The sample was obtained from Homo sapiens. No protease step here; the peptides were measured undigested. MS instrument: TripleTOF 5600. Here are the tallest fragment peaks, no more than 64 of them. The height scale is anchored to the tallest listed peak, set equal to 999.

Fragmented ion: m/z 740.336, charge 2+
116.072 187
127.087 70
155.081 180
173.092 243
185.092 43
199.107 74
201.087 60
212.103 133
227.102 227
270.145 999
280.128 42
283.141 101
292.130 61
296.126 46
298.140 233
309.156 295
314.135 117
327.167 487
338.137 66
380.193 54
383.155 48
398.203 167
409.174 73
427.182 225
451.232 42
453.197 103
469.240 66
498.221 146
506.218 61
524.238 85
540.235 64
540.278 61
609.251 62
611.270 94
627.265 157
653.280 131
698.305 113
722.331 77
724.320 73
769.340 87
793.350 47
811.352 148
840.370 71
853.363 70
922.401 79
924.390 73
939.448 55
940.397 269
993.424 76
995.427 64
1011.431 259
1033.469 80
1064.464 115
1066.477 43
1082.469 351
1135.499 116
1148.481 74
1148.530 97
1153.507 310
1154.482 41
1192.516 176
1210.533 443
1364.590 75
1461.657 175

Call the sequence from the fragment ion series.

Precursor at m/z 740.336 and 2+, hence neutral mass 1478.657 Da.

y ions in order from the C-terminus, measured from water plus a proton (19.018):
y1 116.072: +97.054 = P
y2 173.092: +57.020 = G
y3 270.145: +97.053 = P
y4 327.167: +57.022 = G
y5 398.203: +71.036 = A
y6 469.240: +71.037 = A
y7 540.278: +71.038 = A
Step from the final y ion to the whole peptide (MH+): 939.39 = a gap of unknown composition

b series, read from the N-terminus, beginning at a proton (1.007):
b2 185.092: +184.085 = tentatively P + S, order unknown
b3 314.135: +129.043 = E
b5 540.235: +226.100 = tentatively E + P, order unknown
b6 611.270: +71.035 = A
b8 811.352: +200.082 = tentatively A + E, order unknown
b9 940.397: +129.045 = E
b10 1011.431: +71.034 = A
b11 1082.469: +71.038 = A
b12 1153.507: +71.038 = A
b13 1210.533: +57.026 = G
b15 1364.590: +154.057 = tentatively G + P, order unknown
From: last b ion; to: whole peptide (MH+ - H2O); difference: 97.06 = P

Result: <184.085>E<226.100>A<200.082>EAAAGPGP, incomplete where a mass is shown.

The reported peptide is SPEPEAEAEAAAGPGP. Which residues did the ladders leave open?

SP weighs 184.085, for the gap of 184.085.
PE weighs 226.095, for the gap of 226.100.
EA weighs 200.080, for the gap of 200.082.
The peptide's calculated mass is 1478.653 Da.

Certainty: 0.99
Labelled peaks: y1 = 116.07 | y2 = 173.09 | y3 = 270.15 | y4 = 327.17 | y5 = 398.20 | y6 = 469.24 | y7 = 540.28 | b2 = 185.09 | b3 = 314.14 | b5 = 540.24 | b6 = 611.27 | b8 = 811.35 | b9 = 940.40 | b10 = 1011.43 | b11 = 1082.47 | b12 = 1153.51 | b13 = 1210.53 | b15 = 1364.59 | y2-H2O = 155.08 | y4-H2O = 309.16 | y13-H2O = 1148.53 | b3-H2O = 296.13 | b8-H2O = 793.35 | b10-H2O = 993.42 | b11-H2O = 1064.46 | b12-H2O = 1135.50 | b13-H2O = 1192.52 | PE-CO internal = 199.11 | EA internal = 201.09 | GPG internal = 212.10 | PE internal = 227.10 | PEA-H2O internal = 280.13 | AGPG internal = 283.14 | PEA internal = 298.14 | EPEA internal = 427.18 | PEPE internal = 453.20 | PEAEA internal = 498.22 | PEPEA internal = 524.24 | PEAEAE internal = 627.27 | PEPEAE internal = 653.28